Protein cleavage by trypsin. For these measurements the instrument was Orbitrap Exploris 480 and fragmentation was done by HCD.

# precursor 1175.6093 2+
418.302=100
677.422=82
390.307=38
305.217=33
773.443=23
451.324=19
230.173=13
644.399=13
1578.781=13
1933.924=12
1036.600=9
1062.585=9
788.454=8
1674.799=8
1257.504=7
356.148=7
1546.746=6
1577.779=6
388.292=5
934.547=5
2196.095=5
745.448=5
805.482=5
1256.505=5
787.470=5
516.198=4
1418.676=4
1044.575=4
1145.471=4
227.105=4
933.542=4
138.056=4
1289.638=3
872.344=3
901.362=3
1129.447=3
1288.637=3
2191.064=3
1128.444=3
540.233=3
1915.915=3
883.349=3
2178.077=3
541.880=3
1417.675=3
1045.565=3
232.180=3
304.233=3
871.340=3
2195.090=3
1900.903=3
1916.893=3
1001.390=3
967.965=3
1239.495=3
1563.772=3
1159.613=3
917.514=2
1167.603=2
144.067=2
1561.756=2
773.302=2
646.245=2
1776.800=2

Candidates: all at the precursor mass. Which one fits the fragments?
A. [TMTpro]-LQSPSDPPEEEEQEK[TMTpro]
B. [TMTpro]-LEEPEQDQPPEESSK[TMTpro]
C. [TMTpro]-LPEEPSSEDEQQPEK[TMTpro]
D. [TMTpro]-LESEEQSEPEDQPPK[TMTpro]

C, peptide [TMTpro]-LPEEPSSEDEQQPEK[TMTpro].

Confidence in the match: confident
Labelled peaks:
451.324 y1
677.422 y3
805.482 y4
933.542 y5
1062.585 y6
1577.779 y11
418.302 b1
644.399 b3
773.443 b4
1288.637 b9
1417.675 b10
787.470 y4-H2O
788.454 y4-NH3
1044.575 y6-H2O
1045.565 y6-NH3
1159.613 y7-H2O
1289.638 y8-NH3
390.307 a1
745.448 a4
227.105 PE internal
356.148 PEE internal
516.198 PSSED internal
540.233 PEEPS internal
305.217 cleaved tag
1418.676 b10 M+1